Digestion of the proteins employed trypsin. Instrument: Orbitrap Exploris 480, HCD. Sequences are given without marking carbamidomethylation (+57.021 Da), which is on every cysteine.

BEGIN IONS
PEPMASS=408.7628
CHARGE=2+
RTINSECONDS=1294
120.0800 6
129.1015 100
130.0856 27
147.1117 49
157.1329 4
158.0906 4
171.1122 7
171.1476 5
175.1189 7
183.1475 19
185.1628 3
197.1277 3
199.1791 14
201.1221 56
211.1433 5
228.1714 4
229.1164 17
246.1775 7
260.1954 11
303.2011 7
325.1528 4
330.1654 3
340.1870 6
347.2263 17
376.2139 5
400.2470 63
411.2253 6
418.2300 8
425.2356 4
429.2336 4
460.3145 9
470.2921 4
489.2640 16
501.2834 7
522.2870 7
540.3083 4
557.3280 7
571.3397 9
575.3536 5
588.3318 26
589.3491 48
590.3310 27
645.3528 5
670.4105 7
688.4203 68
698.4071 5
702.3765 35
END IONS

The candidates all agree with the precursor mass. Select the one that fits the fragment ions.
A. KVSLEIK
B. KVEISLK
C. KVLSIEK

Candidate B, KVEISLK.

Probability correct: 0.99
Annotated peaks:
129.10	y(1)-H2O
688.42	y(6)
400.25	prec-NH3++
201.12	int(IS)
147.11	y(1)
589.35	y(5)
130.09	y(1)-NH3
229.12	int(VE)
347.23	y(3)
260.20	y(2)
460.31	y(4)
571.34	y(5)-H2O
557.33	b(5)
670.41	b(6)
340.19	b(3)-NH3
211.14	b(2)-NH3
429.23	int(VEIS)
470.29	b(4)
540.31	b(5)-NH3
228.17	b(2)
330.17	int(EIS)